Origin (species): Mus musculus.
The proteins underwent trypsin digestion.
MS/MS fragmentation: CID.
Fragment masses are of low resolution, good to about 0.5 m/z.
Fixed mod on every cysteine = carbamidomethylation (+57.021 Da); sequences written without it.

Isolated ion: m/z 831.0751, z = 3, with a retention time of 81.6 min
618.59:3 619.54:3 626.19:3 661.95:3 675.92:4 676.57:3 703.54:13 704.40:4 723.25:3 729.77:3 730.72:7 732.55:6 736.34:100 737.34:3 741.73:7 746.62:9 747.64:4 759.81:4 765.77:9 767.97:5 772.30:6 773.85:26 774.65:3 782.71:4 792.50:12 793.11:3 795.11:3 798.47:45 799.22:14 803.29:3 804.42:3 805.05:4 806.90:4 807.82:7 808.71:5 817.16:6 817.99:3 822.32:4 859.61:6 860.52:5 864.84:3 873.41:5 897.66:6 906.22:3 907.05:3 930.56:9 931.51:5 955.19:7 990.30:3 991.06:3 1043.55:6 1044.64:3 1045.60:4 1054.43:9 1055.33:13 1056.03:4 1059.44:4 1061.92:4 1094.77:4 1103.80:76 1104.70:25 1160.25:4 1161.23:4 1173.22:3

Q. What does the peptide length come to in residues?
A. 22 amino acid residues.

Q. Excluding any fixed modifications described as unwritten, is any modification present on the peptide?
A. Yes, it is modified: phosphorylation on S12.

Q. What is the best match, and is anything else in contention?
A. ATLPEADGERQS[+79.9663]ILAIQNEVEK
Posterior probability: 99%

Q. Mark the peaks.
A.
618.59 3 ?
619.54 3 b12-H3PO4++
626.19 3 ?
661.95 3 ?
675.92 4 b13-H3PO4++
676.57 3 ?
703.54 13 ?
704.40 4 ?
723.25 3 ?
729.77 3 ?
730.72 7 ?
732.55 6 b14-H3PO4++
736.34 100 y19+++
737.34 3 ?
741.73 7 ?
746.62 9 y6+
747.64 4 y6+ isotope
759.81 4 ?
765.77 9 ?
767.97 5 ?
772.30 6 ?
773.85 26 y20+++
774.65 3 ?
782.71 4 ?
792.50 12 ?
793.11 3 ?
795.11 3 ?
798.47 45 parent-H3PO4+++
799.22 14 ?
803.29 3 ?
804.42 3 ?
805.05 4 ?
806.90 4 ?
807.82 7 ?
808.71 5 ?
817.16 6 ?
817.99 3 ?
822.32 4 ?
859.61 6 y7+
860.52 5 ?
864.84 3 ?
873.41 5 ?
897.66 6 ?
906.22 3 ?
907.05 3 ?
930.56 9 y8+
931.51 5 y8+ isotope
955.19 7 ?
990.30 3 ?
991.06 3 ?
1043.55 6 ?
1044.64 3 ?
1045.60 4 ?
1054.43 9 ?
1055.33 13 y18++
1056.03 4 ?
1059.44 4 ?
1061.92 4 ?
1094.77 4 ?
1103.80 76 y19++
1104.70 25 ?
1160.25 4 ?
1161.23 4 ?
1173.22 3 ?

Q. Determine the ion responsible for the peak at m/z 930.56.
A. You are looking at y8+ at m/z 930.56, which corresponds to the last 8 residues (AIQNEVEK), charge 1+.

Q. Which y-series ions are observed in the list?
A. y6, y7, y8, y18, y19 and y20.